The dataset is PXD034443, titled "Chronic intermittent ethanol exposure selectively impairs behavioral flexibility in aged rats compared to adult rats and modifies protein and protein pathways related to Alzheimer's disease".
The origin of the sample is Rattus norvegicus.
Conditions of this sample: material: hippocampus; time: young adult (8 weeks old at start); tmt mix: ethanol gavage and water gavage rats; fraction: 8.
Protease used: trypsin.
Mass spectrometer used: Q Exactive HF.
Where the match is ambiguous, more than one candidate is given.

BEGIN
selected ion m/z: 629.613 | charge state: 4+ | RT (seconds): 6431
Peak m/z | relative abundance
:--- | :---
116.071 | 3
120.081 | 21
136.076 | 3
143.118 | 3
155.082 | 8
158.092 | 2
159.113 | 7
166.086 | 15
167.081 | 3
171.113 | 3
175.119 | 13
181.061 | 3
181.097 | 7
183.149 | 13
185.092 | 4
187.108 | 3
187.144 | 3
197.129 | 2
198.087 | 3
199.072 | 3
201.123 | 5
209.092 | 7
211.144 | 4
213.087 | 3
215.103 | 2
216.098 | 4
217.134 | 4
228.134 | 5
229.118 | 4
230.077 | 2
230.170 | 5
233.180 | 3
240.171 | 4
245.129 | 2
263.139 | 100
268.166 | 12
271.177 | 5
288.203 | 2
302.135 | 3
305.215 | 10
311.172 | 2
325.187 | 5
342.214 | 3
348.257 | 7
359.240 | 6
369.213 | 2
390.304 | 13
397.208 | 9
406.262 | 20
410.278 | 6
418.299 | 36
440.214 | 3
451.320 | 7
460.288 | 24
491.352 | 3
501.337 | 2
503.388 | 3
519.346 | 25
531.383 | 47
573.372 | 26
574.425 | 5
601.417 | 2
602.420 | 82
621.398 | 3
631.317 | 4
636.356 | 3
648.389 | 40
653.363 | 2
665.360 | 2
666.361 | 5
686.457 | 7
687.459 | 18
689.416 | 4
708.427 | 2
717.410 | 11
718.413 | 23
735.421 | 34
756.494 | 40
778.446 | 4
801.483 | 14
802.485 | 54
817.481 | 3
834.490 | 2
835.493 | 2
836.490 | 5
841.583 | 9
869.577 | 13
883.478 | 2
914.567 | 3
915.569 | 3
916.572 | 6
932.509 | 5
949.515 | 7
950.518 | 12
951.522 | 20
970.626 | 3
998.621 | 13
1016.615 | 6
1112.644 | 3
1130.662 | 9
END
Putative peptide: (tmtpro)-TLESVDPLGGLNTIDILTAIR
ID confidence: confident, 99%
Alternative assignments: none
Modified residues: a TMTpro tag on the N-terminus; Molecular formula: C105[13C]7H192N26[15N]2O36; Theoretical neutral mass: 2514.4230 Da; Matched intensity: 28%; Protein match: Dynamin-1-like protein (Dnm1l, O35303); Position in protein: 390-410; Organism: Rattus norvegicus; Observed mass: 2514.423 Da; Order taken from the database: P7-T13
Labelled peaks: 158.092 [y1-NH3], 175.119 [y1], 228.134 [int(LGG)], 268.166 [int(PLG)], 271.177 [y2-NH3], 288.203 [y2], 302.135 [int(SVD)], 305.215 [intact tag], 325.187 [int(PLGG)], 342.214 [y3-NH3], 359.240 [y3], 406.262 [b1], 460.288 [y4], 491.352 [a2], 501.337 [b2-H2O], 519.346 [b2], 573.372 [y5], 648.389 [b3], 686.457 [y6], 717.410 [b4-H2O], 735.421 [b4], 801.483 [y7], 834.490 [b5], 914.567 [y8], 915.569 [y8 13C], 949.515 [b6]